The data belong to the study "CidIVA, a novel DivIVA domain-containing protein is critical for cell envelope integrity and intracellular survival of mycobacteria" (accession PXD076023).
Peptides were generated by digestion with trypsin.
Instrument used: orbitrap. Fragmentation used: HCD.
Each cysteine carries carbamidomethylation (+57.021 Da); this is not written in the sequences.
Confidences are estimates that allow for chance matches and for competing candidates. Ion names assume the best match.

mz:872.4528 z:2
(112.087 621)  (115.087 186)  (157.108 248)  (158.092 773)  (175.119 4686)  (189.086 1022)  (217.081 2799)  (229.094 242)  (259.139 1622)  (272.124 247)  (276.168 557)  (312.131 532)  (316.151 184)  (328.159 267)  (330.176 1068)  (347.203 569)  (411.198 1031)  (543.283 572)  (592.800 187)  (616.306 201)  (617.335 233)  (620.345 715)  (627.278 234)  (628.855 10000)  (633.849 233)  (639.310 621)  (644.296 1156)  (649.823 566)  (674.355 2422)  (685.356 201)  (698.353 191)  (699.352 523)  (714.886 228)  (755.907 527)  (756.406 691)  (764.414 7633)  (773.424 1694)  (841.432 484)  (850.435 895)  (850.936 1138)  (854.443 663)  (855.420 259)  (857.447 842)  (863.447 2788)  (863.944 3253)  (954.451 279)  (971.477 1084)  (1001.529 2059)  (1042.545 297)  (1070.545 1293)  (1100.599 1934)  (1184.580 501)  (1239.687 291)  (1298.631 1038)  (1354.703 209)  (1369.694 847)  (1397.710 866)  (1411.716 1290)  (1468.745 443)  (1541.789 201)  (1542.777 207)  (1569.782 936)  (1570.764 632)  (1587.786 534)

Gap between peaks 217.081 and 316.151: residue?
Delta = 99.070; match: valine (V) (residue mass 99.068).

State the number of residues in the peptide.
17 residues.

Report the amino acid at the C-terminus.
Arginine, R.

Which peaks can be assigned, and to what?
175.12 is y1, 276.17 is y2, 347.20 is y3, 617.34 is y6, 674.36 is y7, 773.42 is y8, 1001.53 is y10, 1100.60 is y11, 628.86 is y12^2+, 714.89 is y14^2+, 764.41 is y15^2+, 217.08 is b2, 316.15 is b3, 644.30 is b6, 971.48 is b9, 1070.55 is b10, 1184.58 is b12, 592.80 is b12^2+, 1298.63 is b13, 649.82 is b13^2+, 1397.71 is b14, 699.35 is b14^2+, 1468.75 is b15, 1569.78 is b16, 157.11 is y1-H2O, 158.09 is y1-NH3, 259.14 is y2-NH3, 330.18 is y3-NH3, 543.28 is y5-NH3, 756.41 is y8-NH3, 1239.69 is y12-NH3, 620.35 is y12-NH3^2+, 1354.70 is y13-NH3, 1411.72 is y14-NH3, 755.91 is y15-NH3^2+, 627.28 is b6-NH3, 954.45 is b9-NH3, 189.09 is a2, 616.31 is a6, 1042.55 is a10, 1541.79 is a16, 863.45 is precursor-H2O^2+, 863.94 is precursor-NH3^2+, 229.09 is internal GGN, 272.12 is internal VGD, 328.16 is internal VGGN, 112.09 is Imm-R-NH3

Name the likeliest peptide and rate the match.
  SEVGDRVEVVGGNVATR (0.99)